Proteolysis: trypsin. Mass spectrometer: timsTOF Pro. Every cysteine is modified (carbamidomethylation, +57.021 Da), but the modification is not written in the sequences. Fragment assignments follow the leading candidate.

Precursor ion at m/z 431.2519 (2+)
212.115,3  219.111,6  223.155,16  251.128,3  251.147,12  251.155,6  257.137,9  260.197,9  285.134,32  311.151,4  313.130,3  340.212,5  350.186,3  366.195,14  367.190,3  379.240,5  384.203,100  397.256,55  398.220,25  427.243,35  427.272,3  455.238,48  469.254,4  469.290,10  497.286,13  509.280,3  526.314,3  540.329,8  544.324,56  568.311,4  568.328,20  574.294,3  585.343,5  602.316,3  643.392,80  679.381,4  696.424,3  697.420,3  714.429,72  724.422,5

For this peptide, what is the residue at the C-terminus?
That is lysine (K).

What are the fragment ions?
260.197 is y2, 397.256 is y3, 544.324 is y4, 643.392 is y5, 714.429 is y6, 219.111 is b2, 526.314 is y4-H2O, 257.137 is internal-FH-CO, 285.134 is internal-FH, 384.203 is internal-VFH, 398.220 is internal-FHL, 455.238 is internal-AVFH, 497.286 is internal-VFHL

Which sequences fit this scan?
FAVFHLK
ID confidence: very high

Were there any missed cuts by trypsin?
It has none.

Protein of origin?
Phenylpropionate dioxygenase ferredoxin reductase subunit (CCNA_03640, A0A0H3CFH7), residues 360 to 366.

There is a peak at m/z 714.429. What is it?
m/z 714.429 is assigned as y6, that is, the last 6 residues (AVFHLK), charge 1+.